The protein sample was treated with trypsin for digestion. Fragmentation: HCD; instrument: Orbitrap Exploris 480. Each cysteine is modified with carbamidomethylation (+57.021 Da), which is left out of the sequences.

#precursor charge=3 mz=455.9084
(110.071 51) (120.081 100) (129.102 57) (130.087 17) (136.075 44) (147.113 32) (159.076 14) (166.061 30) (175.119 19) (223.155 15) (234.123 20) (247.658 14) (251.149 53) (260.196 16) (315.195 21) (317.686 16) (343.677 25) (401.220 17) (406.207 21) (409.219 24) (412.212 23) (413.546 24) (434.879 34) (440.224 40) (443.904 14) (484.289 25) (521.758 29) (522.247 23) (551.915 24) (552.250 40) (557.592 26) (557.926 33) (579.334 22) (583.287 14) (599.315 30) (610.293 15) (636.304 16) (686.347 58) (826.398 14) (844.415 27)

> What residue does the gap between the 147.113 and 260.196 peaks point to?
The peaks are 113.083 apart, matching leucine or isoleucine (L/I) with residue mass 113.084.

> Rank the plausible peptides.
IHTGIGTSDSHIK
P(correct): 0.99
Next best: n/a

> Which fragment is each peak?
686.347: y(6)
129.102: y(1)-18
251.149: b(2)
110.071: immonium H
147.113: y(1)
599.315: y(5)
844.415: y(8)
484.289: y(4)
343.677: y(6)^2
409.219: b(4)
130.087: y(1)-17
260.196: y(2)
223.155: a(2)
826.398: y(8)-18

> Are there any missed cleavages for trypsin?
Count: 0.

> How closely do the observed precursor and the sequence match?
Theoretical m/z = 455.9089, thus error = -1.1 ppm.

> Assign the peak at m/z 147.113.
m/z 147.113 is assigned as y(1), that is, the last residue (K), charge 1+.

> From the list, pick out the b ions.
b2 and b4.